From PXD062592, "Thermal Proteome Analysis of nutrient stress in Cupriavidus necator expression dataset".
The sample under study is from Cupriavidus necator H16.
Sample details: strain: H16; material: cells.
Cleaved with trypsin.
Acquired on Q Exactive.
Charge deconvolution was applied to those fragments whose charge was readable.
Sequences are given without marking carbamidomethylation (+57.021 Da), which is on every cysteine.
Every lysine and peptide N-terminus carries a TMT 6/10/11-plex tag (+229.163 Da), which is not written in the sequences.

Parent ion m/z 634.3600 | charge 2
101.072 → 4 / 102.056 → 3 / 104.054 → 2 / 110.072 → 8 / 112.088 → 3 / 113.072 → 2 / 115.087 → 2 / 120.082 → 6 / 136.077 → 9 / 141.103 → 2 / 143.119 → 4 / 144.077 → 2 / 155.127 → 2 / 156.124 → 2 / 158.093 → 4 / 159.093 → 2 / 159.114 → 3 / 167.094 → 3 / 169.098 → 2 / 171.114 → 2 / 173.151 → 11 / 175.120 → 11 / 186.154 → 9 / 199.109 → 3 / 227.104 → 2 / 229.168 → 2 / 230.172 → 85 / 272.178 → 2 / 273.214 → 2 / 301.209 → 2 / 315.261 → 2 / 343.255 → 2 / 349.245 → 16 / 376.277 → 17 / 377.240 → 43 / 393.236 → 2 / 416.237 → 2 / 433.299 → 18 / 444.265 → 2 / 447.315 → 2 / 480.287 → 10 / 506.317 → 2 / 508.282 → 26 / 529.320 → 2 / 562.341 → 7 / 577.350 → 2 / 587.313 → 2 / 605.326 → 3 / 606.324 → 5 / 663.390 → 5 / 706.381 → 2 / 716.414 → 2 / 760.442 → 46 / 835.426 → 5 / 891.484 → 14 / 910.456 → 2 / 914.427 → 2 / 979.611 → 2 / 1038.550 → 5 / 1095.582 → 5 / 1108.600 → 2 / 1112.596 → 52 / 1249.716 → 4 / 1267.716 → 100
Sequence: FMPTEGK
Certainty: 99%
Mods: only the fixed ones
Matched intensity: 67%
Backbone bonds with an ion: 6 of 6
From protein: DUF47 domain-containing protein (H16_A2274, Q0K9F0)
Location: 5-11
Protein's organism: Cupriavidus necator
Annotated peaks:
376.277,y1+
433.299,y2+
562.341,y3+
663.390,y4+
760.442,y5+
891.484,y6+
377.240,b1+
508.282,b2+
706.381,b4+
835.426,b5+
349.245,a1+
480.287,a2+
1267.716,precursor+
102.056,immonium E
104.054,immonium M
120.082,immonium F
230.172,whole tag